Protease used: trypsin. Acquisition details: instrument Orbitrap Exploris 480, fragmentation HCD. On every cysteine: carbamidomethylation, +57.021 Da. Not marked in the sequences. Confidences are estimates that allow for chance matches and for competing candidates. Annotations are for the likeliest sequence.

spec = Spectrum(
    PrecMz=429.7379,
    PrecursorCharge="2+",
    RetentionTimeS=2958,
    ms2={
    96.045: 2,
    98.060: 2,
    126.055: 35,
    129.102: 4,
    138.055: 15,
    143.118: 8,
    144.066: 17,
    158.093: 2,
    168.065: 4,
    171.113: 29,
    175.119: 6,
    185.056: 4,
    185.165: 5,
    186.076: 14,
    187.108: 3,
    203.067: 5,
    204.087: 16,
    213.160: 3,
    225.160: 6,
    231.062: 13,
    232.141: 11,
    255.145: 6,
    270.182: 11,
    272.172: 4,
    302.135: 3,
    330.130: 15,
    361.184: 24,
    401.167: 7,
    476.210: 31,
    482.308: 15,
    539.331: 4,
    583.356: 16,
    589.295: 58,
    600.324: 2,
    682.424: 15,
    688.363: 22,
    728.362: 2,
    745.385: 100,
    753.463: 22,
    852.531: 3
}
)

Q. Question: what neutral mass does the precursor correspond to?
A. It comes to 857.461 Da, via (m/z − 1.00728) × 2.

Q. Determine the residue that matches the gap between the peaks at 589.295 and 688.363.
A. Delta = 99.068; match: valine (V) (residue mass 99.068).

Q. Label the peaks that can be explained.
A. y1 at 175.119 | y2 at 232.141 | y3 at 361.184 | y4 at 476.210 | y5 at 589.295 | y6 at 688.363 | y7 at 745.385 | b2 at 171.113 | b3 at 270.182 | y1-NH3 at 158.093 | y7-NH3 at 728.362 | a2 at 143.118 | VL-CO internal at 185.165 | VL internal at 213.160

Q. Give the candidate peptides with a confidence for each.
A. IGVLDEGR
Probability: 99%
Also possible: none close

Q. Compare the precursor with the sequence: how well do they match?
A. Compared with the calculated m/z (429.7376), the error amounts to +0.7 ppm.

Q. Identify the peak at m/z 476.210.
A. The peak at m/z 476.210 is assigned to y4, which represents the last 4 residues (DEGR), charge 1+.

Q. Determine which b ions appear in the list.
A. b2 and b3.